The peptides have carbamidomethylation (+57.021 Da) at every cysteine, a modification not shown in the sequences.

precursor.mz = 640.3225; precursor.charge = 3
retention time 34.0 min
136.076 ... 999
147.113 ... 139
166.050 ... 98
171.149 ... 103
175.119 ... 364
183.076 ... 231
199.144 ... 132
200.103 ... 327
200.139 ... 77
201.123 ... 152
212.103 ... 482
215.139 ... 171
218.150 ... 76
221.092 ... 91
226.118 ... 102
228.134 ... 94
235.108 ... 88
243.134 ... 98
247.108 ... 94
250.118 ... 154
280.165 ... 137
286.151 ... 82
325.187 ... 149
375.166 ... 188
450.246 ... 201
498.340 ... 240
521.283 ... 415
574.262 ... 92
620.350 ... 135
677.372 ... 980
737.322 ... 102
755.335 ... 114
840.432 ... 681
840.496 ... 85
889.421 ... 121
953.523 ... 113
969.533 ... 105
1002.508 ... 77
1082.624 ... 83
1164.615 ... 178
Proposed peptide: AQAGYTYPNIYGVAFQR
Conf.: confident, 99%
PTMs: none | Mass error: +4.3 ppm | Cleavages seen: 9 of 16 | Observed mass: 1917.946 Da | Residues whose order the peaks leave open: A1-Q2, A3-Y7, P8-N9, F15-Q16
Ion assignments: 136.076 is Imm-Y, 175.119 is y1+, 183.076 is b2-NH3+, 200.103 is b2+, 200.139 is NI-CO internal, 212.103 is PN internal, 221.092 is GY internal, 228.134 is NI internal, 286.151 is y2-NH3+, 325.187 is PNI internal, 375.166 is YPN internal, 450.246 is y3+, 521.283 is y4+, 574.262 is b6-H2O+, 620.350 is y5+, 677.372 is y6+, 737.322 is b7-H2O+, 755.335 is b7+, 840.432 is y7+, 953.523 is y8+, 1164.615 is y10+

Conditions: Digestion protease: trypsin. Spectra were recorded on Q Exactive using HCD fragmentation.